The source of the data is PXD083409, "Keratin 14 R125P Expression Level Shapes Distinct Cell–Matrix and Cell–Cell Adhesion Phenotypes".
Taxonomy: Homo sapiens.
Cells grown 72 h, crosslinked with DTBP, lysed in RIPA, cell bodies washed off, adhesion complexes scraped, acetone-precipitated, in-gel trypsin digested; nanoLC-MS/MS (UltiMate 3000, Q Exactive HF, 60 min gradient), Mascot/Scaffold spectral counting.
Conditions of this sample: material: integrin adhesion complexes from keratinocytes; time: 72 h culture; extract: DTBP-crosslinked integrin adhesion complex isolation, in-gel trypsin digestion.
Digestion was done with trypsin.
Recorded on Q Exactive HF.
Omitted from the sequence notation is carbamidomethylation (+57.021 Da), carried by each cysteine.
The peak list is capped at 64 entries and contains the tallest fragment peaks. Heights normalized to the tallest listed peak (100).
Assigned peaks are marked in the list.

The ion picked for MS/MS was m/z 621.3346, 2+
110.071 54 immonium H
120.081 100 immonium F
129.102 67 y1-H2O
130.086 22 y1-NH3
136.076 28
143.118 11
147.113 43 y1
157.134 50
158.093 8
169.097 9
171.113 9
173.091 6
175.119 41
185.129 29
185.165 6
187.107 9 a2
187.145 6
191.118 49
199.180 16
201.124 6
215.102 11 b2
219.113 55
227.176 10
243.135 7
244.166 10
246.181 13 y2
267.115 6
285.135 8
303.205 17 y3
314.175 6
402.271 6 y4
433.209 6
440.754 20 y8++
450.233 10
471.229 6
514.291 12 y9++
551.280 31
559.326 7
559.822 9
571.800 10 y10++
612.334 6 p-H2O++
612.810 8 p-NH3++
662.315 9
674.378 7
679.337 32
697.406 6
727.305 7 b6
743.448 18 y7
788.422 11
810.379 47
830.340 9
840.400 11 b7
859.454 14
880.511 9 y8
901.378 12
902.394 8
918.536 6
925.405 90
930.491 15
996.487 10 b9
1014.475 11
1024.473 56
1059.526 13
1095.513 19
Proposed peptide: VDFHNNLVGVK (prob. 99%)
Mass error: -1.4 ppm
Intensity explained: 36%
Species: Homo sapiens
Precursor neutral mass: 1240.655 Da
Residues the ladder does not order: none